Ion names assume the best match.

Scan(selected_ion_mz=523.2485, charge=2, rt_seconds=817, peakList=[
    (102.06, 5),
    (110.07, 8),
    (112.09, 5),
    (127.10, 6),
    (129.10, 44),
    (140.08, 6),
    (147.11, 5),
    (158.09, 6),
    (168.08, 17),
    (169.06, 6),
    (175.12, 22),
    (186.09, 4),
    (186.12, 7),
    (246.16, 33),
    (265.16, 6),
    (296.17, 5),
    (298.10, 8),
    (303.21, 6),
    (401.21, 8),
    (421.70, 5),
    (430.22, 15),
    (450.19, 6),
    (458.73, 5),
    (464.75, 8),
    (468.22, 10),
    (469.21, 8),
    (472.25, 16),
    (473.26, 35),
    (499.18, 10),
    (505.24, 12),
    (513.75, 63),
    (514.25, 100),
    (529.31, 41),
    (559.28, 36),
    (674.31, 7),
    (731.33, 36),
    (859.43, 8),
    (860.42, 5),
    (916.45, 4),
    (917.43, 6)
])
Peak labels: {"imm. E": 102.06, "imm. R-17": 112.09, "a2": 158.09, "b2-18": 168.08, "b2-17": 169.06, "y1": 175.12, "b2": 186.09, "internal GK": 186.12, "y2": 246.16, "b3-18": 296.17, "y8-17^2": 421.70, "y8^2": 430.22, "y9^2": 458.73, "b5-18": 468.22, "b5-17": 469.21, "y4": 472.25, "prec-18^2": 513.75, "prec-17^2": 514.25, "y5": 559.28, "y6": 674.31, "y7": 731.33, "y8": 859.43, "y9": 916.45}
Match: QGKGDSPEAR isolated at M+1
Assignment confidence: 0.80
Also possible: Q(+0.98)GKGDSPEAR, 0.10
Protein's organism: Homo sapiens

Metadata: Sample source (organism): Homo sapiens. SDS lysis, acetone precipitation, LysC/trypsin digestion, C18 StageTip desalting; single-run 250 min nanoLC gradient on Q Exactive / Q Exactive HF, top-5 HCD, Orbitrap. Sample details: material: cell line; strain: SKOV3IP1. The peptides come from proteins digested with trypsin. The method of fragmentation was HCD.